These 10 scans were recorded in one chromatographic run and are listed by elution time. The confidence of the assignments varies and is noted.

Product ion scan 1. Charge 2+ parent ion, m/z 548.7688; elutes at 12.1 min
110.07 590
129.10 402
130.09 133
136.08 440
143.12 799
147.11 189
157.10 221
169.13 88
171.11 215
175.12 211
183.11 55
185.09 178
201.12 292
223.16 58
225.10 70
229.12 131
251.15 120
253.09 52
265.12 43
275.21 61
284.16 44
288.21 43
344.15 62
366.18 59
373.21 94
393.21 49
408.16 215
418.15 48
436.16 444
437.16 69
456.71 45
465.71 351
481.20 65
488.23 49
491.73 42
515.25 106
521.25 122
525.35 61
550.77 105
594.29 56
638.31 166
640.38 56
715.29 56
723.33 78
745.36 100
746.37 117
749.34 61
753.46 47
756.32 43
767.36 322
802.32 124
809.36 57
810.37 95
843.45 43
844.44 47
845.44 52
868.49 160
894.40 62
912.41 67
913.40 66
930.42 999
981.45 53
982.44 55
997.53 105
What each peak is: 136.08 [immonium Y], 201.12 [b2], 175.12 [y1], 515.25 [b5], 894.40 [y7], 183.11 [b2-H2O], 981.45 [y8]
First choice: LSEANQYNR with an M+2 precursor
Chance of being right: 50%

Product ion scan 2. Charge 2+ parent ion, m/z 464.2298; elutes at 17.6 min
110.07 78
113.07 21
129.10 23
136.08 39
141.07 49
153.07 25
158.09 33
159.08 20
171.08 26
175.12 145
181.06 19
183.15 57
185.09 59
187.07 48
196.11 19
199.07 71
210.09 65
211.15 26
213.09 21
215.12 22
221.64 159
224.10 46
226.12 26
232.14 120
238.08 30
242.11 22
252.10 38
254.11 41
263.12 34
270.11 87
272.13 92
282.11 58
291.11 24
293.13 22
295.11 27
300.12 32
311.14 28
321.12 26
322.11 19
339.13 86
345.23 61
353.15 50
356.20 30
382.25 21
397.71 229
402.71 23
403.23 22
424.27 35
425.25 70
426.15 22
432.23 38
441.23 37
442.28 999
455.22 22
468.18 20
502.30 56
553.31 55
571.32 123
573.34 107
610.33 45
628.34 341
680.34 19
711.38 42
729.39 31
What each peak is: 442.28 [y4], 628.34 [y6], 397.71 [y8-H2O(2+)], 221.64 [y4(2+)], 175.12 [y1], 571.32 [y5], 232.14 [y2], 272.13 [a3], 339.13 [b4-H2O], 199.07 [b2], 425.25 [y4-NH3], 345.23 [y3], 185.09 [int(T[Dehydrated]T)], 282.11 [b3-H2O], 183.15 [int(PL-CO)], 553.31 [y5-H2O], 141.07 [int(TG-H2O)], 187.07 [int(GE)], 224.10 [int(T[Dehydrated]TG-H2O)], 610.33 [y6-H2O], 711.38 [y7-H2O], 424.27 [y4-H2O], 158.09 [y1-NH3], 300.12 [b3], 729.39 [y7], 356.20 [y7-H2O(2+)], 171.08 [a2], 211.15 [int(PL)], 455.22 [precursor-H2O(2+)], 215.12 [y2-NH3], 242.11 [int(T[Dehydrated]TG)], 468.18 [b5-H2O], 159.08 [int(TG)], 181.06 [b2-H2O]
First choice: DT[Dehydrated]TGEPLGR
Chance of being right: 50%
Also possible: D[Dehydrated]TTGEPLGR, probability 35%
Localization is not certain.

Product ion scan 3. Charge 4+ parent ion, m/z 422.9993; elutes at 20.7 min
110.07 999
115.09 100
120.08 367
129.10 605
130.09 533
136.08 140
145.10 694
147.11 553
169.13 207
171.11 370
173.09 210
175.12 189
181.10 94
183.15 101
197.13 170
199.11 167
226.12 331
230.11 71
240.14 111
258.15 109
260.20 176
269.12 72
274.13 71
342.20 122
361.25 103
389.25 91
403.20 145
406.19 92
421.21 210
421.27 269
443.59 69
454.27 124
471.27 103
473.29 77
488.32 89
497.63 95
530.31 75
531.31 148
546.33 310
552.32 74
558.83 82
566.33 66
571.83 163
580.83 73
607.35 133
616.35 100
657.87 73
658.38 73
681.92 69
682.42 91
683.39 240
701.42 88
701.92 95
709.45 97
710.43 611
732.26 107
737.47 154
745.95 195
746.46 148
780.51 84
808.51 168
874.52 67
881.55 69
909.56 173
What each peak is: 110.07 [immonium H], 145.10 [int(TA-CO)], 710.43 [y13(2+)], 129.10 [y1-H2O], 147.11 [y1], 130.09 [y1-NH3], 171.11 [a2], 546.33 [y5], 683.39 [b7], 173.09 [int(TA)], 745.95 [y14(2+)], 260.20 [y2], 909.56 [y8], 199.11 [b2], 342.20 [b7(2+)], 240.14 [int(GSL-H2O)], 258.15 [int(GSL)], 361.25 [y3], 497.63 [y14(3+)], 701.92 [y13-NH3(2+)], 181.10 [b2-H2O], 682.42 [y12(2+) 13C], 701.42 [y13-H2O(2+)], 230.11 [int(QT)], 443.59 [b13(3+)], 681.92 [y12(2+)]
First choice: PTAGSLRPILHGQTLK
Chance of being right: 70%
Also possible: PTAGTLRPIVHGQTLK, probability 20%
The fragments do not clearly separate these candidates.

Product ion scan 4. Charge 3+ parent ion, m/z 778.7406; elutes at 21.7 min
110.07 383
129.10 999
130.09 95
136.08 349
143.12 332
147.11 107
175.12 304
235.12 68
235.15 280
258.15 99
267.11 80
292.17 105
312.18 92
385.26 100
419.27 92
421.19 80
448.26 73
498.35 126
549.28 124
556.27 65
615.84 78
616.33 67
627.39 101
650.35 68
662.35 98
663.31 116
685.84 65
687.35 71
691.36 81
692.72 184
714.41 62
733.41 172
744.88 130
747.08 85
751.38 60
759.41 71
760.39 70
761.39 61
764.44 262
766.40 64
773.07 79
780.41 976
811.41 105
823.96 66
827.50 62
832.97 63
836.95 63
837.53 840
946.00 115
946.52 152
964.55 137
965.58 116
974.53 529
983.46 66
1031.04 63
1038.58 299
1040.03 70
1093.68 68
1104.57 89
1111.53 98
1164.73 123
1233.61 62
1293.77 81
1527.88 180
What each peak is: 129.10 [y1-H2O], 780.41 [b14(2+)], 110.07 [immonium H], 946.52 [b8-H2O], 964.55 [b8], 744.88 [b13(2+)], 147.11 [y1], 258.15 [y2-NH3], 662.35 [y6], 130.09 [y1-NH3], 1104.57 [y11], 773.07 [precursor-NH3(3+)], 615.84 [b10(2+)], 1040.03 [y19(2+)], 650.35 [b11-H2O(2+)], 685.84 [y13(2+)], 836.95 [b15(2+)], 1233.61 [y12], 827.50 [b7], 714.41 [b6]
First choice: LK[Methyl]SLEELHHESGNALTTANQK
Chance of being right: 40%
Also possible: LKSLEE[Methyl]LHHESGNALTTANQK, probability 25%; LKSLE[Methyl]ELHHESGNALTTANQK, probability 25%
Localization is not certain.

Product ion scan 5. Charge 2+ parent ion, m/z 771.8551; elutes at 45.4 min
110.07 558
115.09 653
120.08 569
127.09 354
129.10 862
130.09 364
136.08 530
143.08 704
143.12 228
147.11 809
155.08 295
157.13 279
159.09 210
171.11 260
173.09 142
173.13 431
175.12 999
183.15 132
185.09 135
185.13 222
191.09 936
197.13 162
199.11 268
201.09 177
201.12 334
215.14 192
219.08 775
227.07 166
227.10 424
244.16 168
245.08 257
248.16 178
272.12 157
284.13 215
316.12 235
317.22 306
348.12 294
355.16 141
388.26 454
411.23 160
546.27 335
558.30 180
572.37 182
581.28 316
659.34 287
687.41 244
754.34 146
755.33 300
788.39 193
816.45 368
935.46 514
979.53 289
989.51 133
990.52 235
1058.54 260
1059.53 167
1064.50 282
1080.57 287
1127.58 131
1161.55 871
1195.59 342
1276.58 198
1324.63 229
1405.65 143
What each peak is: no ion series assigned
First choice: no reliable match

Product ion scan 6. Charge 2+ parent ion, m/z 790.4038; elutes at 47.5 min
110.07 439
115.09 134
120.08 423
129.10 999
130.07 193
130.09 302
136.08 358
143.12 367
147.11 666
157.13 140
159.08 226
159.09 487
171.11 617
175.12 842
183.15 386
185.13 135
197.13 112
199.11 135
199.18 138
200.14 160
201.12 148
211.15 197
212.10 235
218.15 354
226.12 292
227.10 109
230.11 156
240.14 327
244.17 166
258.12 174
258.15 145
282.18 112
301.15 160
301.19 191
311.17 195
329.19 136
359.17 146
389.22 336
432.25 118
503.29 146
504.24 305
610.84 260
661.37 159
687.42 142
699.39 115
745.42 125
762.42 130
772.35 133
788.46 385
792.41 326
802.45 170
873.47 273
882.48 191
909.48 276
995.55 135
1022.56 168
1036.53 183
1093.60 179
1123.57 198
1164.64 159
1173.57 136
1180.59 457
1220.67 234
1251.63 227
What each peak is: 175.12 [y1], 159.09 [immonium W], 120.08 [immonium F], 909.48 [y9], 1093.60 [y11], 1022.56 [y10], 1164.64 [y12], 661.37 [y7], 762.42 [y8]
First choice: WGNGAAIFTTSGVAAR with an M+1 precursor
Chance of being right: 70%
Also possible: WGN[Deamidated]GAAIFTTSGVAAR, probability 15%
A deamidated peptide is hard to tell from a heavier isotope of the unmodified one.

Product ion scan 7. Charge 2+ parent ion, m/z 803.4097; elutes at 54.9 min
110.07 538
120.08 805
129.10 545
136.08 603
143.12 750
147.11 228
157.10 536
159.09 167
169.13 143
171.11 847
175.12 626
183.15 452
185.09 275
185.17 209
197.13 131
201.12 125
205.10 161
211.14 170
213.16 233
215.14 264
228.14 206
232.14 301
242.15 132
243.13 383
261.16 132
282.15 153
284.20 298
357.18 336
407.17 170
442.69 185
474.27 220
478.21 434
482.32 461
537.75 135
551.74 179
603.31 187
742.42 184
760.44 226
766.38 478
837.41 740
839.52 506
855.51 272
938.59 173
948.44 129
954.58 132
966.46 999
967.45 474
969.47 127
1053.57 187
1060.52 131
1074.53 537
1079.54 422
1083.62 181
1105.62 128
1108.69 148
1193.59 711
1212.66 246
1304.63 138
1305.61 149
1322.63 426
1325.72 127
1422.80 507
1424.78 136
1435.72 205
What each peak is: 966.46 [y8], 171.11 [b2], 143.12 [a2], 837.41 [y7], 1193.59 [y10], 175.12 [y1], 136.08 [immonium Y], 766.38 [y6], 1322.63 [y11], 1079.54 [y9], 243.13 [int(IE)], 357.18 [int(IEN)], 232.14 [y2], 284.20 [b3], 215.14 [int(IE-CO)], 213.16 [int(VI)], 474.27 [y4], 185.17 [int(VI-CO)], 228.14 [int(NL)], 1435.72 [y12], 603.31 [y5], 1305.61 [y11-NH3], 1304.63 [y11-H2O], 948.44 [y8-H2O]
First choice: AVIENLEAYELEGR
Chance of being right: 50%
Also possible: AVLENLEAYELEGR, probability 50%
The sequence fits with Ile and with Leu.

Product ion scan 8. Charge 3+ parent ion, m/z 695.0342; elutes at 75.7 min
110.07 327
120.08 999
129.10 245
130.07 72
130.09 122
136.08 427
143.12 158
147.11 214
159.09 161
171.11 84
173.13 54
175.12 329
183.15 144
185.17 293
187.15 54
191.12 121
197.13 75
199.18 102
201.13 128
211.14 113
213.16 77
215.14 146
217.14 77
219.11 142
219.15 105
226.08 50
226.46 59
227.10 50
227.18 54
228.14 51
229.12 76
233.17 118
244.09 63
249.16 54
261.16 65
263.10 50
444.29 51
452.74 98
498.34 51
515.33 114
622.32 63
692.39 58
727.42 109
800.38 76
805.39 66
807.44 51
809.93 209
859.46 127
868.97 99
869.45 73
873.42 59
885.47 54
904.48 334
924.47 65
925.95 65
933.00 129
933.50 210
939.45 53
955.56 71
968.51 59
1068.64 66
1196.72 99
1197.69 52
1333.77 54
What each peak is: 120.08 [immonium F], 175.12 [y1], 933.50 [y17(2+) 13C], 809.93 [y15(2+)], 219.11 [b2], 933.00 [y17(2+)], 859.46 [y16(2+)], 191.12 [a2], 515.33 [y4], 727.42 [y6], 924.47 [y17-NH3(2+)], 968.51 [y18(2+)], 885.47 [y8]
First choice: FAFVSSVLLPDGTPDVQLR + a sodium ion in place of a proton (+21.982 Da) (site open)
Chance of being right: 40%

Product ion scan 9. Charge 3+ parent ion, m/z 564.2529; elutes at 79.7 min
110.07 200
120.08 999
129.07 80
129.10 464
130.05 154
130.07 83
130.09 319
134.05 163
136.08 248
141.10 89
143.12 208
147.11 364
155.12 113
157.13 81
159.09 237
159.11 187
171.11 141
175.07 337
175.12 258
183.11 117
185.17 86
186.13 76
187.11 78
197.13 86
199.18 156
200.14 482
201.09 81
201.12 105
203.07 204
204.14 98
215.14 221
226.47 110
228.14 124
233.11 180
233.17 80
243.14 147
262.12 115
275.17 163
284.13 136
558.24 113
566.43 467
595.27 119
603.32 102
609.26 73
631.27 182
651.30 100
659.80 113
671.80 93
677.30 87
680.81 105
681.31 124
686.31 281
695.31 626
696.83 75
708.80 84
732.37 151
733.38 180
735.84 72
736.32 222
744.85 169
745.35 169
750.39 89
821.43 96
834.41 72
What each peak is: 120.08 [immonium F], 695.31 [y13(2+)], 129.10 [y1-H2O], 147.11 [y1], 175.07 [a2], 130.09 [y1-NH3], 686.31 [y13-H2O(2+)], 203.07 [b2], 745.35 [y14(2+) 13C], 744.85 [y14(2+)], 275.17 [y3], 284.13 [b3-H2O], 595.27 [y11(2+)], 659.80 [y12(2+)], 558.24 [precursor-H2O(3+)], 651.30 [y12-NH3(2+)], 204.14 [y2], 187.11 [y2-NH3], 735.84 [y14-H2O(2+)]
First choice: DSVAEIISSFEAEAGK with a calcium ion in place of two protons (+37.947 Da); the site is not settled
Chance of being right: 40%

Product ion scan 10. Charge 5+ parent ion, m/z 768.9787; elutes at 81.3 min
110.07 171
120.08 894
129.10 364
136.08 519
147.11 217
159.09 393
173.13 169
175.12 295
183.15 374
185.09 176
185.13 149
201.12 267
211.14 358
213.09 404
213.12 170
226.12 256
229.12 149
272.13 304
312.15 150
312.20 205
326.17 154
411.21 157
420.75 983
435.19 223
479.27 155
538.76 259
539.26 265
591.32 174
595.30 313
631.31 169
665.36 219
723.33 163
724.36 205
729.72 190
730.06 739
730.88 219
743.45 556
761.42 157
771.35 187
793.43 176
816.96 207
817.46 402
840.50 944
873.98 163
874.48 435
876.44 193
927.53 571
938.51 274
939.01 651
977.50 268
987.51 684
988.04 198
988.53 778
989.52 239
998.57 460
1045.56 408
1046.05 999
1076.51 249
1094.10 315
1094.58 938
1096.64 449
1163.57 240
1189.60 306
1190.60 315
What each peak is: 159.09 [immonium W], 175.12 [y1], 977.50 [y9], 1163.57 [y10], 665.36 [b7], 724.36 [y13-NH3(2+)], 876.44 [y8], 591.32 [y5], 761.42 [y7]
First choice: VSPQPGVPPEEAGAAVAAESSTGTWTTVWTDGLTSLDR
Chance of being right: 35%

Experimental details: Digest: trypsin. Ions fragmented via HCD.